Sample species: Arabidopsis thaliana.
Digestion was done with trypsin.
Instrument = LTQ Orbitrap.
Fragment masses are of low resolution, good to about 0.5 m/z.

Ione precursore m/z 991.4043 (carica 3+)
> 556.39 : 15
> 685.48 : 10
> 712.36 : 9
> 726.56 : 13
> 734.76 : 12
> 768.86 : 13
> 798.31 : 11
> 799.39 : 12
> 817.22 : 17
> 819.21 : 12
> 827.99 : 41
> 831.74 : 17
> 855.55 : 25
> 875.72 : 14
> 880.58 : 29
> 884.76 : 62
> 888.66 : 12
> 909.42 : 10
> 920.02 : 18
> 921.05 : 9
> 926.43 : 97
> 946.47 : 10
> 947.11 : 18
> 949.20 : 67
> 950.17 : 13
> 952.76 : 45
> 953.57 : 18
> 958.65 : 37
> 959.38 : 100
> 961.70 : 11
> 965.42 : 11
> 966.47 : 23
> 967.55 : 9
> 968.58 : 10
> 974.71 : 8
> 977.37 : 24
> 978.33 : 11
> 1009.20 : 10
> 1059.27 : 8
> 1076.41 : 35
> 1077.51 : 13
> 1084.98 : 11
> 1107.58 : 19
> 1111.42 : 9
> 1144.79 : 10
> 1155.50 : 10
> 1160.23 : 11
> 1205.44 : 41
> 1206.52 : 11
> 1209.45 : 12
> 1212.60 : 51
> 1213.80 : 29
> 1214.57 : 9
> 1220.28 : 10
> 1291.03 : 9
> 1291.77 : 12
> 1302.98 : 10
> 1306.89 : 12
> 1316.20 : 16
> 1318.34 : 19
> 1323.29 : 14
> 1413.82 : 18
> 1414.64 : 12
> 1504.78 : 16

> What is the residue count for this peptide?
Residue count: 26.

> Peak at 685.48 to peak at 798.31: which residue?
The residue mass of leucine or isoleucine (L/I) is 113.08, which matches the gap of 112.83.

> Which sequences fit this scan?
GQS(ph)S(ph)REGDVELGEQQGGDQGLEDFFK, probability 0.99

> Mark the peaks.
556.39 y4+ | 685.48 y5+ | 798.31 y6+ | 799.39 y14++ | 827.99 y15++ | 855.55 y7+ | 884.76 y16++ | 909.42 b16++ | 946.47 b18-H3PO4++ | 949.20 y17++ | 958.65 parent-H3PO4+++ | 977.37 b8+ | 978.33 b8+ M+1 | 1076.41 b9+ | 1077.51 b9+ M+1 | 1144.79 b21++ | 1155.50 y10+ | 1160.23 b22-H3PO4++ | 1205.44 b10+ | 1206.52 b10+ M+1 | 1212.60 y11+ | 1213.80 y11+ M+1 | 1291.03 b24-H3PO4++ | 1413.82 b25++